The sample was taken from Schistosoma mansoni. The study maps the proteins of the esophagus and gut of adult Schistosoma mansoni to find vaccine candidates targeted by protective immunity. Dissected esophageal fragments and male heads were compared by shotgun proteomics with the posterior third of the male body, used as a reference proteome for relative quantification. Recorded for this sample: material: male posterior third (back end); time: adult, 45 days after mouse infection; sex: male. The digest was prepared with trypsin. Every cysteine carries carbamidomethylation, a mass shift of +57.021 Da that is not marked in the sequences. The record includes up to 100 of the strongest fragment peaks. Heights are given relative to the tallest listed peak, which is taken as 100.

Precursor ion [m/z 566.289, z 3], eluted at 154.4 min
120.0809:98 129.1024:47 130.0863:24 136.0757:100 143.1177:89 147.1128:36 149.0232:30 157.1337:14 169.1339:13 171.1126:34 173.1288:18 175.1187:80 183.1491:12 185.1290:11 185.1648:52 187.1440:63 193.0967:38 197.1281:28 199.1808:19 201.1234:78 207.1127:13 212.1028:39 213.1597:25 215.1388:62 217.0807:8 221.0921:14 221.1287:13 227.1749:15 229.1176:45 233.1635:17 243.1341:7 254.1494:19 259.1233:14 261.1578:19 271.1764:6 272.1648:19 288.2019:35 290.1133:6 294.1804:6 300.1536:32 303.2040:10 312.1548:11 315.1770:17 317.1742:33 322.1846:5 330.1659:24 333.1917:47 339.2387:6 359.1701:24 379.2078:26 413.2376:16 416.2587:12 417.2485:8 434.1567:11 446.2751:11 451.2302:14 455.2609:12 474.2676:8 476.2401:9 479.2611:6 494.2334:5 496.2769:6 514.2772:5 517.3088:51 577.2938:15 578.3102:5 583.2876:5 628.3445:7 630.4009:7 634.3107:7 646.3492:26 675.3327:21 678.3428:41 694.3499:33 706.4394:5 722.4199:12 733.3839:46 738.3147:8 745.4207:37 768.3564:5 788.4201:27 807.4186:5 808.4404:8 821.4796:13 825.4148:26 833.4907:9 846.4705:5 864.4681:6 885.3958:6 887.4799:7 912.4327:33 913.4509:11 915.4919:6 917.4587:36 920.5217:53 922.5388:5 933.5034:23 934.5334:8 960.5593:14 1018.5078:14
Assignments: F immonium 120.0809; Y immonium 136.0757; y1 175.1187; a2 215.1388; b2 243.1341; internal LSE-H2O 312.1548; internal LSE 330.1659; internal PNF 359.1701; y3 416.2587; y4 517.3088; b5-H2O 583.2876; y5-H2O 628.3445; y5 646.3492; y6 733.3839; y7 846.4705; y8-H2O 915.4919; y8 933.5034
Best hit: ELPNFYSLSETLQR
Posterior probability: 0.95
Modified residues: none
Formula: C76H117N19O25
Calculated mass: 1695.8468 Da
Matched intensity: 26%
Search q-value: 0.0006
Organism: Schistosoma mansoni
Observed mass: 1695.845 Da